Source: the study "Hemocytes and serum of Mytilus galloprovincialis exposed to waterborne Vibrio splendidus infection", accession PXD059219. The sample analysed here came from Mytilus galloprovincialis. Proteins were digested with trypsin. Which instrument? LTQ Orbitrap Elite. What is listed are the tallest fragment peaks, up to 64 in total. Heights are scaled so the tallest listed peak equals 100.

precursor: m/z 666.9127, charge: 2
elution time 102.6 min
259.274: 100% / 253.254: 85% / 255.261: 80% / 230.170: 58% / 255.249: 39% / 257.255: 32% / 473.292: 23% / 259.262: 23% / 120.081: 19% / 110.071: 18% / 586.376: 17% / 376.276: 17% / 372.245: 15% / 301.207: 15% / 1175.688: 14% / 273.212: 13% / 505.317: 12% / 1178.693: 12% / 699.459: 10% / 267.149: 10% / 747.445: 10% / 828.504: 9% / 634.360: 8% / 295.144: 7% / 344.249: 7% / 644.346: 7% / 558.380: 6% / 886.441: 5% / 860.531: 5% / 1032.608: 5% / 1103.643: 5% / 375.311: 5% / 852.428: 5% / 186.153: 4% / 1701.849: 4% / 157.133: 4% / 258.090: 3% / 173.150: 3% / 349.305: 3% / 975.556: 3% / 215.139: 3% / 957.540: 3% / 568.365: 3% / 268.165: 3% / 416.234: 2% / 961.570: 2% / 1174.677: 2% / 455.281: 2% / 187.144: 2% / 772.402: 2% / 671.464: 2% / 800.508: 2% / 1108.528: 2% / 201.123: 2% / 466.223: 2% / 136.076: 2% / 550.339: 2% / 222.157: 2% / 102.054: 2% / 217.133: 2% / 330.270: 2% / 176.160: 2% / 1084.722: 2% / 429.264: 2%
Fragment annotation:
376.276	y1
505.317	y2
634.360	y3
747.445	y4
860.531	y5
961.570	y6
1032.608	y7
301.207	b1
372.245	b2
473.292	b3
586.376	b4
699.459	b5
828.504	b6
957.540	b7
455.281	b3-H2O
568.365	b4-H2O
273.212	a1
344.249	a2
558.380	a4
671.464	a5
800.508	a6
102.054	Imm-E
230.170	intact tag
Putative peptide: (tmt)-AATLLEEK(tmt) (confidence 99%)
PTMs: a TMT 6/10/11-plex tag on the N-terminus and a TMT 6/10/11-plex tag on K8
Calculated mass: 1331.8066 Da
Precursor error: +3.2 ppm
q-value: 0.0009
Source protein: glutamate dehydrogenase [NAD(P)(+)] (MGAL_10B037537, A0A8B6DR79)
Protein's organism: Mytilus galloprovincialis
Precursor neutral mass: 1331.811 Da
Order taken from the database: none